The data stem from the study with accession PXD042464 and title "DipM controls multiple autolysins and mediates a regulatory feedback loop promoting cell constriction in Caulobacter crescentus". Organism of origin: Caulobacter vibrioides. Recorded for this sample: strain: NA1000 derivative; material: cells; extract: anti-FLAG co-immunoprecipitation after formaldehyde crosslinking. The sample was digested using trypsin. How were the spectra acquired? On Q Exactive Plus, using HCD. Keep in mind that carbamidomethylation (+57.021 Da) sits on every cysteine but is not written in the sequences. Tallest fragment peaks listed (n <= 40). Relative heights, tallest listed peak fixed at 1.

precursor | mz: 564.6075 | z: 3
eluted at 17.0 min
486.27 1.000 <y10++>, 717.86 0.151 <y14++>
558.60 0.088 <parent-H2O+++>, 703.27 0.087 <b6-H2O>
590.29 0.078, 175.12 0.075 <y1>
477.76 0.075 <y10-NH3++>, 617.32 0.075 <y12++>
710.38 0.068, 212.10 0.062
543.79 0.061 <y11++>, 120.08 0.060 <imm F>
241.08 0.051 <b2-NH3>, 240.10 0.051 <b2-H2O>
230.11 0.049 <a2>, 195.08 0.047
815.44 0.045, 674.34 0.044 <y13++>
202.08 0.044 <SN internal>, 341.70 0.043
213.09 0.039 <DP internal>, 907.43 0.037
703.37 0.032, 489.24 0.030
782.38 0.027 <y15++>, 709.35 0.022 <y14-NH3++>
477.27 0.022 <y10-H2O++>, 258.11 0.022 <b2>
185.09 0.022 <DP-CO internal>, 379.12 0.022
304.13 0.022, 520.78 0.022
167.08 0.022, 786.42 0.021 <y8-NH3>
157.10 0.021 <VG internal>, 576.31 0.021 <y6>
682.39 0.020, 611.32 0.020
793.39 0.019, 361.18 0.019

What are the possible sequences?
QESNFDPAARSSVGAR
Match probability: 99%

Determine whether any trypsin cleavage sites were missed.
1, namely after R10.

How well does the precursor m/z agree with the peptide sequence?
By calculation the m/z is 564.6080, which means an error of -1.0 ppm.

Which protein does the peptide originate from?
Soluble lytic murein transglycosylase SdpA (sdpA, A0A0H3C7P1), residues 538 to 553.

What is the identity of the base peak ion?
At m/z 486.27: y10++, corresponding to the last 10 residues (PAARSSVGAR), charge 2+.